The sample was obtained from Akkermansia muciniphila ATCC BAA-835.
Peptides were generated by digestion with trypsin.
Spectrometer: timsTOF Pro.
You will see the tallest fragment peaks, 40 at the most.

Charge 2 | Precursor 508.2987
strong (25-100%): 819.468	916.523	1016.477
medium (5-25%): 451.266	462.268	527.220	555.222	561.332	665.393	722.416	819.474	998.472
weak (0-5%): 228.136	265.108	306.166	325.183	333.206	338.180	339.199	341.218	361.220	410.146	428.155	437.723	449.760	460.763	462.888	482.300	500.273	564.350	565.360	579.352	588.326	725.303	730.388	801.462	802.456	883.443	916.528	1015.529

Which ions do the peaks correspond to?
y2 +YR 338.180; y3 +I 451.266; y4 +I 564.350; y5 +T 665.393; y5²⁺ 333.206; y6 +G 722.416; y7 +P 819.474; y8 +P 916.523; y7-H2O 801.462; y7-NH3 802.456; y8-H2O²⁺ 449.760; internal PGTII 482.300; internal PPGTII 579.352

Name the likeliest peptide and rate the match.
VPPGTIIYR (confidence 0.99)